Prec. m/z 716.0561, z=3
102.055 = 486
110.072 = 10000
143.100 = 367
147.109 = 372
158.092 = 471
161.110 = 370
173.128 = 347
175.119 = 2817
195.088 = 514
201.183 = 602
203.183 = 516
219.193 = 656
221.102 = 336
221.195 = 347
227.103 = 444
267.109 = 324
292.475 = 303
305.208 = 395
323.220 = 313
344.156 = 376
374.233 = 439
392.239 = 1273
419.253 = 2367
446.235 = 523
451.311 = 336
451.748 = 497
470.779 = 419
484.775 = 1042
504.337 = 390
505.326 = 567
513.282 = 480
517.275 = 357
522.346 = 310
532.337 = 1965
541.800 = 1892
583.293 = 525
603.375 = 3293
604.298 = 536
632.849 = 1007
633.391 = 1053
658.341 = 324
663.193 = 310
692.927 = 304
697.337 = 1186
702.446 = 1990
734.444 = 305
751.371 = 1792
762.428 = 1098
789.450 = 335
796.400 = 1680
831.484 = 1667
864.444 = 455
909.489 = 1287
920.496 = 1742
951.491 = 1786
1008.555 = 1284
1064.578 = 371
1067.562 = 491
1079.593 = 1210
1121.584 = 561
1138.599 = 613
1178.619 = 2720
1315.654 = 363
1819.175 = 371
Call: (itraq8)-NLAVEHGGLSLFSGVGER
Posterior probability: 99%
Calculated mass: 2145.1485 Da
Error: -1.0 ppm
Share of listed intensity explained: 65%
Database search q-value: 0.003
Protein match: H(+)-transporting two-sector ATPase (atpB, A8CCZ5)
Measured neutral mass: 2145.146 Da
Ion assignments: {"imm E": 102.055, "imm H": 110.072, "y1-NH3": 158.092, "y1": 175.119, "int. HG": 195.088, "int. EH": 267.109, "y3-NH3": 344.156, "b1": 419.253, "b6^2+": 484.775, "a2": 504.337, "b7^2+": 513.282, "y5": 517.275, "b2": 532.337, "b8^2+": 541.800, "b3": 603.375, "y6": 604.298, "b10-H2O^2+": 632.849, "y13^2+": 658.341, "b4": 702.446, "y7": 751.371, "b5": 831.484, "y8": 864.444, "y9": 951.491, "b7-NH3": 1008.555, "y10": 1064.578, "y11": 1121.584, "y12": 1178.619, "y13": 1315.654}

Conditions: Sample: Prorocentrum donghaiense. Conditions of this sample: material: cells; medium: K medium in filtered seawater (30 psu); itraq mix: 19, 22, 25 and 28 °C, two biological replicates each. The enzyme used for digestion was trypsin. Instrument: Q Exactive (fragmentation by HCD).